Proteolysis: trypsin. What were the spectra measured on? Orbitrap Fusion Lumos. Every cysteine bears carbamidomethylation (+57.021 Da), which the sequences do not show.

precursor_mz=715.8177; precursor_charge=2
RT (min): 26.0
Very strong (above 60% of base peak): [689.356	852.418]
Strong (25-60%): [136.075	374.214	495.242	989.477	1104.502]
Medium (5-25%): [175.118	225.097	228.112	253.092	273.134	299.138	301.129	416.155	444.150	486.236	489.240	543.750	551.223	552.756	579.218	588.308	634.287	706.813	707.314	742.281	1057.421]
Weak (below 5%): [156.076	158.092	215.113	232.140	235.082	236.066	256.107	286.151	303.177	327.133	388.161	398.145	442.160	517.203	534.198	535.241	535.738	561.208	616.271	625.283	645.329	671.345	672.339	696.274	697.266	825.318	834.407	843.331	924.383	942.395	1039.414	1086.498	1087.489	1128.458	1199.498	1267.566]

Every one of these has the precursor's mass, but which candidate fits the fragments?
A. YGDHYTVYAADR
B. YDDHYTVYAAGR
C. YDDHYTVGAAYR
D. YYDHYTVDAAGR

Pick D, YYDHYTVDAAGR.

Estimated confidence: almost certain, 99%
Ions assigned:
136.075: Y immonium
158.092: y1-17
175.118: y1
215.113: y2-17
225.097: internal DH-28
232.140: y2
253.092: internal DH
273.134: internal HY-28
286.151: y3-17
299.138: a2
301.129: internal HY
303.177: y3
327.133: b2
374.214: y4
416.155: internal YDH
442.160: b3
486.236: y9-18^2
489.240: y5
495.242: y9^2
517.203: internal DHYT
543.750: y10-18^2
551.223: a4
552.756: y10^2
561.208: b4-18
579.218: b4
588.308: y6
625.283: y11-18^2
634.287: y11^2
671.345: y7-18
689.356: y7
706.813: prec-18^2
707.314: prec-18^2+i
742.281: b5
825.318: b6-18
834.407: y8-18
843.331: b6
852.418: y8
924.383: b7-18
942.395: b7
989.477: y9
1039.414: b8-18
1057.421: b8
1086.498: y10-18
1104.502: y10
1128.458: b9
1199.498: b10
1267.566: y11